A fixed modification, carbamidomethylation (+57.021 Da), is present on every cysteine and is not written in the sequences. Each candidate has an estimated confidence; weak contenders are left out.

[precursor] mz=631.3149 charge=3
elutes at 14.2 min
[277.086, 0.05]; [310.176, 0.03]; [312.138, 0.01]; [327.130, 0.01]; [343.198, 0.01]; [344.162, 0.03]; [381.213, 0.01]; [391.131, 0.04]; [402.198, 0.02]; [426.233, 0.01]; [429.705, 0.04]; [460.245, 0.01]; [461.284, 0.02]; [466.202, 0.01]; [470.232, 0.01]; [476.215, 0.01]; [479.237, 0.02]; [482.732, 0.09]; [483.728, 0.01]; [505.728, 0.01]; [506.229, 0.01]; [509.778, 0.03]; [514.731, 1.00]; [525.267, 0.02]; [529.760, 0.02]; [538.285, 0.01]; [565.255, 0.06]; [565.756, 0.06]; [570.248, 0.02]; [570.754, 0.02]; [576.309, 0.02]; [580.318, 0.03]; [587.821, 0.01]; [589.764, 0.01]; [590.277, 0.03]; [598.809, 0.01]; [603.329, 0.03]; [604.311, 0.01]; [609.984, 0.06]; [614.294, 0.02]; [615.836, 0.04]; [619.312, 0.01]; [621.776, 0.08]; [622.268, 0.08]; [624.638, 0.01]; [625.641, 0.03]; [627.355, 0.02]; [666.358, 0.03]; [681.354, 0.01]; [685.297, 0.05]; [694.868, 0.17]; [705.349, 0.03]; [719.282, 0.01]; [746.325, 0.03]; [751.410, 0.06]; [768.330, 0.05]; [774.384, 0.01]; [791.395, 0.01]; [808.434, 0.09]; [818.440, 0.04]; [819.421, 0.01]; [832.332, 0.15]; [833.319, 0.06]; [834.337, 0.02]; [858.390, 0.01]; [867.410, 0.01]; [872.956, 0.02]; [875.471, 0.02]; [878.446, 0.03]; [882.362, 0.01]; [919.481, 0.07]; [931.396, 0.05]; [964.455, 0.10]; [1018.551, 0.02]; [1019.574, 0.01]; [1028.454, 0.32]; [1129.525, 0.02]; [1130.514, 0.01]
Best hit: M[Oxidation]ENLGTAGARPPPPPGGEK (confidence 99%)
PTMs: oxidation on M1
Monoisotopic mass: 1890.9258 Da
Mass error: -1.5 ppm
Cleavages seen: 9 of 18
Source protein: Cell shape determination protein CcmA (MXAN_7475, Q1CVJ5)
Protein positions: 131-149
Observed mass: 1890.923 Da
Peak assignments:
mz,ion
694.868,y(15)++
808.434,y(17)++
751.410,y(16)++
609.984,p-CH4SO+++
277.086,b(2)
615.836,y(13)++
391.131,b(3)
580.318,y(12)++
625.641,p-NH3+++
666.358,y(14)++
872.956,y(18)++
875.471,y(9)
681.354,y(7)
470.232,y(5)-NH3
327.130,b(3)-CH4SO
Probable co-eluting peptide: MTPVM[Oxidation]CGSAYK (2+), giving y(2) 310.176, y(3) 381.213, y(5) 525.267, y(6) 685.297, y(7) 832.332, y(9) 1028.454

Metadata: Species sampled: Myxococcus xanthus DK 1622. Cells grown exponentially in 1% CTT broth; whole-cell SLS lysis, trypsin digest and DIA, or biotin labelling, streptavidin pull-down and on-bead digest with DDA; nanoLC C18, Orbitrap Exploris 480, HCD. Experimental condition: strain: DK1622 background; material: cells. Proteins were subjected to digestion with trypsin. For these measurements the instrument was Orbitrap Exploris 480 and fragmentation was done by HCD.